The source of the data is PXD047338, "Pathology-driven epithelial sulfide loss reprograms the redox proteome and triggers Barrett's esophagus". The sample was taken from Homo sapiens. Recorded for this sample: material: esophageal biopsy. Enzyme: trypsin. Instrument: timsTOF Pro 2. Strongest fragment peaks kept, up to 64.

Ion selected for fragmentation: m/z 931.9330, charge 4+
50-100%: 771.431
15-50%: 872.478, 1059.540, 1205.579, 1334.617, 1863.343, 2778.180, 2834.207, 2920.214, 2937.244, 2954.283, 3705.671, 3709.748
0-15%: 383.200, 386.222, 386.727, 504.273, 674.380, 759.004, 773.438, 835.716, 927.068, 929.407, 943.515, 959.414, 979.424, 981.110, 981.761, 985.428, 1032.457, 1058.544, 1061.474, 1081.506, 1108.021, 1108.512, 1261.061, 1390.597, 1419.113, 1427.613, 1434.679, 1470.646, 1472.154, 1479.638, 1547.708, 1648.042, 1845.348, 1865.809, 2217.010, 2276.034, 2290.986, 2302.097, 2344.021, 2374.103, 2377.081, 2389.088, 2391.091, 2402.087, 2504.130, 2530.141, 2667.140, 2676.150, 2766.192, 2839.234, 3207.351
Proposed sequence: KNHEEEMKEFS[Phospho]NQVVGQVNVEMDATPGIDLTR - less likely, 30%; none of these - more likely than not, 70%
Measured neutral mass: 3723.703 Da
Explained peaks:
504.273,y4
674.380,y6
771.431,y7
386.222,y7++
872.478,y8
943.515,y9
1058.544,y10
2667.140,b22
2954.283,b25
985.428,b25+++
2290.986,b19-NH3
2937.244,b25-NH3